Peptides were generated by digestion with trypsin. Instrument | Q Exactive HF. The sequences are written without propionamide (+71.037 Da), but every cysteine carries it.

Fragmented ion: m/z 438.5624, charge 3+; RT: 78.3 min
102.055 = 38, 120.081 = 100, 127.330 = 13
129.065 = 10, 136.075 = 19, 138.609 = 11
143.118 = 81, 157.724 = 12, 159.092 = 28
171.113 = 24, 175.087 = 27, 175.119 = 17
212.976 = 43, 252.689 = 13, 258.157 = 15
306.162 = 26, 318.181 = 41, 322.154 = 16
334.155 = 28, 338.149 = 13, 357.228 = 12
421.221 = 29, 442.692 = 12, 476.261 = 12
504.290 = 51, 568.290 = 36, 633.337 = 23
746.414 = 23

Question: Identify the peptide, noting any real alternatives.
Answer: AVFWIEFVM(ox)R (very high, 99%)

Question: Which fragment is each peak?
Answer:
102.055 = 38 imm. E, 120.081 = 100 imm. F, 127.330 = 13 ?
129.065 = 10 ?, 136.075 = 19 ?, 138.609 = 11 ?
143.118 = 81 a2, 157.724 = 12 ?, 159.092 = 28 imm. W
171.113 = 24 b2, 175.087 = 27 ?, 175.119 = 17 y1
212.976 = 43 ?, 252.689 = 13 ?, 258.157 = 15 y2-CH4SO
306.162 = 26 internal FW-CO, 318.181 = 41 b3, 322.154 = 16 y2
334.155 = 28 internal FW, 338.149 = 13 ?, 357.228 = 12 ?
421.221 = 29 y3, 442.692 = 12 ?, 476.261 = 12 ?
504.290 = 51 y4-CH4SO, 568.290 = 36 y4, 633.337 = 23 y5-CH4SO
746.414 = 23 y6-CH4SO

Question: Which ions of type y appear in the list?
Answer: y1, y2, y3 and y4.

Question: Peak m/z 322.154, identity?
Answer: m/z 322.154 corresponds to y2, i.e. the last 2 residues (MR), charge 1+.

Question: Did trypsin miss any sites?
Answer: No site was missed.

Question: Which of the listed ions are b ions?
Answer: b2 and b3.